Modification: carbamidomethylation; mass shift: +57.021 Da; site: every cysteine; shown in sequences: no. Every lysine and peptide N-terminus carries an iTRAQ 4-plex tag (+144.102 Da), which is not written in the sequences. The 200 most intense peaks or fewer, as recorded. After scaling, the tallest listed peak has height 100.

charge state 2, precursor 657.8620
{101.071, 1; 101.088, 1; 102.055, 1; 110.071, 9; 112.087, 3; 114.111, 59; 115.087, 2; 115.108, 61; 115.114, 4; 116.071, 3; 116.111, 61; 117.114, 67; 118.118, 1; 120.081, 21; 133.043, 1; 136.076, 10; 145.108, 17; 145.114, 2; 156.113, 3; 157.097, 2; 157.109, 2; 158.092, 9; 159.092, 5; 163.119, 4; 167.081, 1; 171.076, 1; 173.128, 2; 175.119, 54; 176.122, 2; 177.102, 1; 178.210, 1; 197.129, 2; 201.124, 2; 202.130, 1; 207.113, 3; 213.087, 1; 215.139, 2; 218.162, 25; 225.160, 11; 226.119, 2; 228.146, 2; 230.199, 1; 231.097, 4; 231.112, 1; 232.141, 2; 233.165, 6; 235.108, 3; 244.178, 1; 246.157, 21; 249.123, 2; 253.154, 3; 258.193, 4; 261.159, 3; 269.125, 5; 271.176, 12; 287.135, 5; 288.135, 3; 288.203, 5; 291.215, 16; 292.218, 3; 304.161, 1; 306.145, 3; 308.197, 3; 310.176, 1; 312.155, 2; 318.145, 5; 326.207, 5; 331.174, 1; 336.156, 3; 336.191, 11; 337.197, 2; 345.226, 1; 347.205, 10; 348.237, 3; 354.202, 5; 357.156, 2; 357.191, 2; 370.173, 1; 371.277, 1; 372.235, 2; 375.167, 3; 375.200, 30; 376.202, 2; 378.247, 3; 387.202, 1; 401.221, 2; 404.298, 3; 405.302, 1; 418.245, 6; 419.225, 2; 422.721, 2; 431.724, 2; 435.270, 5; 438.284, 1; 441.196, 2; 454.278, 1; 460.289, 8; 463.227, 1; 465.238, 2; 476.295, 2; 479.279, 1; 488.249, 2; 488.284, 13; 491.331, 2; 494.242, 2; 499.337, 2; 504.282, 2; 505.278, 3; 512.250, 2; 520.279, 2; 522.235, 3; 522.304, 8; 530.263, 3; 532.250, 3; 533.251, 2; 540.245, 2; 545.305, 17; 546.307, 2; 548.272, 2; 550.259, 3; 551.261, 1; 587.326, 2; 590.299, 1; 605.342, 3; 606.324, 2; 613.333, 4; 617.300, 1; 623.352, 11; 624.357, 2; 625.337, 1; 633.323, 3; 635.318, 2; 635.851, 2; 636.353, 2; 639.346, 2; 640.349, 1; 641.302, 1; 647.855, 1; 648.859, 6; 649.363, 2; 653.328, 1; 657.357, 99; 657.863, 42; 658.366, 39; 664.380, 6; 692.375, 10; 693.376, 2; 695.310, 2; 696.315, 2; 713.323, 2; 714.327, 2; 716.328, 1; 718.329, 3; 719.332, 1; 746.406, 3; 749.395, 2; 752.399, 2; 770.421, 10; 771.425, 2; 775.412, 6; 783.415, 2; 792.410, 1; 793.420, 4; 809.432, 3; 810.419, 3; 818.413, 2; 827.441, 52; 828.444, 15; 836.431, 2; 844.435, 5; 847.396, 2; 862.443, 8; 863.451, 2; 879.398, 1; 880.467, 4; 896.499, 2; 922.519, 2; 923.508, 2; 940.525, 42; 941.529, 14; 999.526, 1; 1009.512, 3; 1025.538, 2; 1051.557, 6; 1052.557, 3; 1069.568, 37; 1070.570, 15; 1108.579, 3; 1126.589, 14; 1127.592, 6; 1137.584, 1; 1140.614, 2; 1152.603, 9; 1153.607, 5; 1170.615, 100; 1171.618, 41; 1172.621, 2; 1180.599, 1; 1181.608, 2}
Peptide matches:
1) TELGFTSFIR (confidence 0.99)
Modified residues: only the fixed ones
Error: -0.5 ppm
Intensity explained: 61%
Species: Mus musculus
Observed mass: 1313.709 Da
Ions assigned: reporter 117.11, reporter 115.11, reporter 116.11, reporter 114.11, y1 175.12, y7 827.44, y8 940.53, p^2+ 657.86, p^2+ isotope 658.37, y9 1069.57, b2 375.20, a1 218.16, b1 246.16, imm. F 120.08, b4 545.31, tag ion 145.11, y7 isotope 828.44, y9 isotope 1070.57, y8 isotope 941.53, b3 488.28, y2-17 271.18, y5 623.35, y6 770.42, a2 347.21, b5 692.38, y1-17 158.09, b7-18 862.44, y4 522.30, a3 460.29, y9-18 1051.56, b6-18 775.41, a5 664.38, y3-17 418.25, p-18^2+ 648.86, int. FI-28 233.17, int. FTS-18 318.15, y2 288.20, y3 435.27, reporter 115.11, b6 793.42, int. FTS 336.16, int. SF 235.11, y7-17 810.42, y4-17 505.28, y9-18 isotope 1052.56, int. FI 261.16, imm. R-17 112.09, int. SF-28 207.11, b8-18 1009.51, int. GFT 306.15, int. GFT-18 288.14, y7-18 809.43, y5-18 605.34, b2-18 357.19, b4 isotope 546.31, b2 isotope 376.20, b5 isotope 693.38, y1-18 157.11, y8-18 922.52, y6 isotope 771.43, y5 isotope 624.36, y1 isotope 176.12, b7-18 isotope 863.45, y5-17 606.32, p-18^2+ isotope 649.36, b9 1140.61, int. FT 249.12, reporter isotope 118.12, imm. E 102.06, int. FT-18 231.11

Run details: The material is from Mus musculus. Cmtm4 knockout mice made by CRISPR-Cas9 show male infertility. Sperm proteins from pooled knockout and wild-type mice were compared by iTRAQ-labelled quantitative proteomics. Conditions of this sample: material: sperm; itraq mix: Cmtm4 knockout and wild type. Digested with trypsin. Acquired on Q Exactive.